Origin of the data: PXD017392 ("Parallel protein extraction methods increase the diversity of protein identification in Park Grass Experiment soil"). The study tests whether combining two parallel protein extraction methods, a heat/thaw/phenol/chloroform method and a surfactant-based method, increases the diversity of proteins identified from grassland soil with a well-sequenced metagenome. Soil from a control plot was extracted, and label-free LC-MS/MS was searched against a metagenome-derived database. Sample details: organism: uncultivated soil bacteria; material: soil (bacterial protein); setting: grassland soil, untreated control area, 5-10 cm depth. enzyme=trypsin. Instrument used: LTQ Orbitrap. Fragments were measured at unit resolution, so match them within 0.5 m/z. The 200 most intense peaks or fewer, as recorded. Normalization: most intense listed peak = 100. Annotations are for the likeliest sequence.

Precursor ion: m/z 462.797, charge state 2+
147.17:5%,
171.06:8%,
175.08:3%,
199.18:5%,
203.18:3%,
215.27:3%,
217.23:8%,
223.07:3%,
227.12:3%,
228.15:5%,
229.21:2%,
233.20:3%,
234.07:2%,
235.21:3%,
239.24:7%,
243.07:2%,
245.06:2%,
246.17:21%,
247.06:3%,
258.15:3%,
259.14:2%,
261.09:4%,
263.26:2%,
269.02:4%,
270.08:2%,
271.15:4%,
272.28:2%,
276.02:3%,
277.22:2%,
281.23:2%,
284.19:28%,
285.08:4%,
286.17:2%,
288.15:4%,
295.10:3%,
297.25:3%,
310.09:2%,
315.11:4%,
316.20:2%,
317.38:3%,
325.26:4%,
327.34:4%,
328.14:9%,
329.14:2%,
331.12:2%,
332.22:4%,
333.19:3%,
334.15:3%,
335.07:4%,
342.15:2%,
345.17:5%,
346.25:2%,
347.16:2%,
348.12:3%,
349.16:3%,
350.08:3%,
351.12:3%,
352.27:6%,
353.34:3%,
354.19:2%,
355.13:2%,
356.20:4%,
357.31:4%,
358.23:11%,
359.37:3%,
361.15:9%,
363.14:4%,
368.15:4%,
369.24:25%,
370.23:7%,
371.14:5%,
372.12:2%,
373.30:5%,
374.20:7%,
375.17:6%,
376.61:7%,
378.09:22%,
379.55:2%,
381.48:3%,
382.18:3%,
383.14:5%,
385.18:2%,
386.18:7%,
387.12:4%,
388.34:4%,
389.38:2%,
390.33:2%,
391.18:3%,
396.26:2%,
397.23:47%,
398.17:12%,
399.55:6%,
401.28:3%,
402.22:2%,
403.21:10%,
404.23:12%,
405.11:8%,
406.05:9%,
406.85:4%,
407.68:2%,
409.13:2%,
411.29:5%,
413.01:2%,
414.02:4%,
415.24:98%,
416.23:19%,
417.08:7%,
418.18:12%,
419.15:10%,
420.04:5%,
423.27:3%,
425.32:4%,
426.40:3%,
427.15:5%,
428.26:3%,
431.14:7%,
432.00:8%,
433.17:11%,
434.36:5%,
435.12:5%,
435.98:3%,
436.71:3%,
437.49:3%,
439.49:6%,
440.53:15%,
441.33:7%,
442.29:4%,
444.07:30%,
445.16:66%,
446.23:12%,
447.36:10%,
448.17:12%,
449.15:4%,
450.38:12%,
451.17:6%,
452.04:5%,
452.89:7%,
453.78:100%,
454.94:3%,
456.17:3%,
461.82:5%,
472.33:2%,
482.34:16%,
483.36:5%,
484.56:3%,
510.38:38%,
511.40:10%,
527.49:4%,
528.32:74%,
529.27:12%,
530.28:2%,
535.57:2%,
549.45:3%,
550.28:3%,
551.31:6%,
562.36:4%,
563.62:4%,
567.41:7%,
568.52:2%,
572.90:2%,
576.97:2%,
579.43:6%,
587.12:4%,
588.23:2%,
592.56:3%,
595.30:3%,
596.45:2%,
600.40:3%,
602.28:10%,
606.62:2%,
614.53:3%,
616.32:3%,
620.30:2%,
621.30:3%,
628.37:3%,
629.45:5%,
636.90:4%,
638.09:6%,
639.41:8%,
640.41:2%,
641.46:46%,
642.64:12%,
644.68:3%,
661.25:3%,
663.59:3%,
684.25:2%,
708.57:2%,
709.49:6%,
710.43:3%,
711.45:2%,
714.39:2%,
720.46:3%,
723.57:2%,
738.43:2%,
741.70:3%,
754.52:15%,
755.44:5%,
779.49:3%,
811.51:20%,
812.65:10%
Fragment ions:
358.23: y4
415.24: y5
528.32: y6
641.46: y7
754.52: y8
811.51: y9
284.19: b3
397.23: b4
510.38: b5
567.41: b6
482.34: a5
453.78: prec-H2O^2
359.37: y4 iso1
416.23: y5 iso1
511.40: b5 iso1
529.27: y6 iso1
568.52: b6 iso1
642.64: y7 iso1
755.44: y8 iso1
812.65: y9 iso1
Suggested sequence: IGLLIGPGGK, near certain
Monoisotopic mass: 923.5804 Da; Explained intensity: 38%; Bonds covered: 6 of 9; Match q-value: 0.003; Order not fixed by the main ion series: P7-K10